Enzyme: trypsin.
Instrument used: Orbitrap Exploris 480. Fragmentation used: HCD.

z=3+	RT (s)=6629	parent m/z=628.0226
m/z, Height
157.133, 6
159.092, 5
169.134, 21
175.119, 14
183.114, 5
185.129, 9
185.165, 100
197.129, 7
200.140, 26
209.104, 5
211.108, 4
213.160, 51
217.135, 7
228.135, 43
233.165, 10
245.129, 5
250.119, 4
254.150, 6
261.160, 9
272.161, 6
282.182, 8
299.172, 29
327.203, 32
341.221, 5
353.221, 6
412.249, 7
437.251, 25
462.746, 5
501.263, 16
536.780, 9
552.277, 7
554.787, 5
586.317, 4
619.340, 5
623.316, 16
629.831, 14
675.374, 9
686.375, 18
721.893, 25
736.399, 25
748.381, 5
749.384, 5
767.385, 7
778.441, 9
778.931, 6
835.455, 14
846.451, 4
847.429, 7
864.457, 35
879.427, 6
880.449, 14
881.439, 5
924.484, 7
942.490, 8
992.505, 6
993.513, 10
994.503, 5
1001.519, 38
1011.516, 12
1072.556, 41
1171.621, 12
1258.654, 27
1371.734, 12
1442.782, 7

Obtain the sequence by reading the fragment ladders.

The neutral mass of the precursor (m/z 628.0226, 3+) is 1881.046 Da.

y series read C-terminus first; origin at water plus a proton (19.018):
y1 175.119: +156.101 = R
y3 437.251: +262.132 = maybe V + Y; order not shown
y4 552.277: +115.026 = D
y5 623.316: +71.039 = A
y6 736.399: +113.083 = L/I
y7 864.457: +128.058 = Q
y8 1001.519: +137.062 = H
y9 1072.556: +71.037 = A
y10 1171.621: +99.065 = V
y11 1258.654: +87.033 = S
y12 1371.734: +113.080 = L/I
y13 1442.782: +71.048 = A
Remaining mass between the last y ion and MH+: 439.27 = a gap of unknown composition

b ladder as read from the N-terminus, with a proton (1.007) as the base:
b2 213.160: +212.153 = maybe L/I + V; order not shown
b3 327.203: +114.043 = N

Given the precursor mass, the b ion at 327.203 and the y ion at 1442.782 break bonds that are 113.08 apart: L/I

Partial sequence: (212.153 Da)NLALSVAHQLAD(262.132 Da)R. L = Leu or Ile.

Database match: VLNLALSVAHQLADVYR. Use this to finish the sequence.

212.153 = VL (calculated 212.152)
262.132 = VY (calculated 262.132)
The whole peptide comes to 1881.047 Da, against 1881.046 measured.

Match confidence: 99%
Assignments: 157.133 -> internal LA-28; 175.119 -> y1; 185.129 -> internal LA; 185.165 -> a2; 200.140 -> internal LN-28; 209.104 -> internal AH; 213.160 -> b2; 228.135 -> internal LN; 254.150 -> internal ALS-18; 272.161 -> internal ALS; 299.172 -> internal NLA; 327.203 -> b3; 341.221 -> internal LNL; 437.251 -> y3; 501.263 -> y8^2; 536.780 -> y9^2; 552.277 -> y4; 586.317 -> y10^2; 623.316 -> y5; 629.831 -> y11^2; 686.375 -> y12^2; 721.893 -> y13^2; 736.399 -> y6; 778.441 -> y14^2; 835.455 -> y15^2; 846.451 -> y7-18; 847.429 -> y7-17; 864.457 -> y7; 1001.519 -> y8; 1072.556 -> y9; 1171.621 -> y10; 1258.654 -> y11; 1371.734 -> y12; 1442.782 -> y13